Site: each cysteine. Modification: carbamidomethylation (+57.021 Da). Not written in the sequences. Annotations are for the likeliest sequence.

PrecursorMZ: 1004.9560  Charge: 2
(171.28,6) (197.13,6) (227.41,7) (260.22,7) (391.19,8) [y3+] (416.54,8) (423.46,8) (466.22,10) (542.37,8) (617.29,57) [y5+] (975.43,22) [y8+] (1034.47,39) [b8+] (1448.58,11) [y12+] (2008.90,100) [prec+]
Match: QLYRPTCDQTEPESER - 90%
Precursor mass error: +0.9 ppm
Share of listed intensity explained: 80%
Precursor neutral mass: 2007.897 Da

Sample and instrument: Protease for the digest: trypsin.